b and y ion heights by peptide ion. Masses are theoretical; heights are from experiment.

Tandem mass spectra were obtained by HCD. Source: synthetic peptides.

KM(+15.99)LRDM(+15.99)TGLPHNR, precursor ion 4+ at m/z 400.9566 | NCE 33
175.12 27 y1
195.11 3 b3(2+)
213.61 15 y3(2+)
262.14 91 y4(2+)
289.16 37 y2
318.68 2 y5(2+)
330.68 3 b5(2+)
347.19 8 y6(2+)
360.18 4 b9(3+)
397.72 4 y7(2+)
404.20 2 b6(2+)
404.87 1 y10(3+)
426.22 62 y3
442.56 6 y11(3+)
454.72 2 b7(2+)
483.23 10 b8(2+)
491.57 1 y12(3+)
523.27 100 y4
539.77 7 b9(2+)
636.36 3 y5
693.38 4 y6
794.43 2 y7
965.45 1 b8

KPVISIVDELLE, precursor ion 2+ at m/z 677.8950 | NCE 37
148.06 37 y1
226.15 4 b2
261.14 45 y2
325.22 6 b3
438.31 16 b4
525.34 11 b5
638.42 31 b6
737.49 24 b7
852.52 34 b8
981.56 100 b9
1094.65 49 b10

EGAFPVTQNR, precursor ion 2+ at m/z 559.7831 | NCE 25
187.07 3 b2
258.11 24 b3
289.16 2 y2
357.70 34 y6(2+)
405.18 8 b4
417.22 3 y3
431.23 16 y7(2+)
518.27 12 y4
617.34 6 y5
714.39 100 y6
861.46 9 y7
932.49 1 y8

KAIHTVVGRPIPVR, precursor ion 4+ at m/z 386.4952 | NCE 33
175.12 36 y1
186.12 2 y3(2+)
225.64 5 b4(2+)
274.19 1 y2
276.17 2 b5(2+)
291.19 2 y5(2+)
369.24 1 y6(2+)
371.24 26 y3
397.75 24 y7(2+)
410.92 26 y11(3+)
447.29 100 y8(2+)
448.61 1 y12(3+)
450.28 9 b4
472.29 4 y13(3+)
484.32 2 y4
496.82 60 y9(2+)
530.32 2 b10(2+)
547.35 66 y10(2+)
551.33 1 b5
581.38 37 y5
615.88 21 y11(2+)

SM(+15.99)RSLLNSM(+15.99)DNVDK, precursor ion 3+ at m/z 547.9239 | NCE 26
147.11 15 y1
235.07 5 b2
239.61 4 b4(2+)
262.14 26 y2
296.15 21 b5(2+)
352.69 22 b6(2+)
361.21 8 y3
369.16 8 y6(2+)
391.18 4 b3
409.71 22 b7(2+)
412.68 42 y7(2+)
453.23 14 b8(2+)
469.70 25 y8(2+)
475.25 13 y4
478.21 7 b4
526.24 10 y9(2+)
584.26 3 b10(2+)
590.28 52 y5
591.29 100 b5
641.28 3 b11(2+)
690.82 5 b12(2+)
704.38 66 b6
737.31 31 y6
748.33 3 b13(2+)
777.87 2 y13(2+)
818.42 27 b7
824.35 57 y7
905.45 4 b8
938.39 49 y8
1051.47 4 y9
1052.49 3 b9

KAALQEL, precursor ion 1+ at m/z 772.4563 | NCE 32
132.10 20 y1
200.14 10 b2
261.14 8 y2
271.18 40 b3
384.26 100 b4
389.20 24 y3
502.29 14 y4
512.32 57 b5
573.32 6 y5
641.36 61 b6

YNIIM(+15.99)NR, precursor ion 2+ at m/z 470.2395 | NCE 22
175.12 2 y1
275.14 2 y4(2+)
278.11 100 b2
289.16 8 y2
331.69 9 y5(2+)
388.71 4 y6(2+)
391.20 23 b3
436.20 47 y3
504.28 3 b4
549.28 87 y4
651.32 1 b5
662.37 87 y5
776.41 26 y6